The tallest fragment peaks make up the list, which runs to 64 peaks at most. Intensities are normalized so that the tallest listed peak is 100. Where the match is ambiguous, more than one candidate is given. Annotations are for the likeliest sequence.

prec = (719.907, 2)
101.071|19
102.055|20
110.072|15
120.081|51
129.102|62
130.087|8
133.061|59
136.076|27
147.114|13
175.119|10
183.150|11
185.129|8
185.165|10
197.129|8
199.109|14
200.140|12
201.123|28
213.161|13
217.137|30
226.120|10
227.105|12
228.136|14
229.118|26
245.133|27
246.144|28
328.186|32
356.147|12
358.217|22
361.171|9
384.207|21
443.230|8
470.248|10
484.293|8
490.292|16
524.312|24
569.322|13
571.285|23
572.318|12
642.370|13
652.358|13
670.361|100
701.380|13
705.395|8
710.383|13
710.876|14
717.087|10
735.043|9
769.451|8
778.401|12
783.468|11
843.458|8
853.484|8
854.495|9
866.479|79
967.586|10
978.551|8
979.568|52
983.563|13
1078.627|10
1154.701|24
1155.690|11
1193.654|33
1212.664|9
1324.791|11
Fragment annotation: 670.361: b6, 866.479: b8, 133.061: y1, 979.568: b9, 1193.654: b11, 328.186: int(LVD), 246.144: y2, 229.118: y2-NH3, 571.285: b5, 101.071: imm(Q), 228.136: y2-H2O, 199.109: b2, 652.358: b6-H2O, 1078.627: b10, 361.171: y3, 978.551: y9-H2O, 443.230: b4, 769.451: y7
Proposed sequence: TPLMQVPVLVDLN [99%]
Molecular formula: C65H111N15O19S
Theoretical neutral mass: 1437.7901 Da
Intensity explained: 43%
Backbone bonds with an ion: 9 of 12
Observed mass: 1437.799 Da

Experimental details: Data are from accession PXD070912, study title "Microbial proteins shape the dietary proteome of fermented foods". The protease here was trypsin. Fragmentation: HCD; instrument: Orbitrap Exploris 480.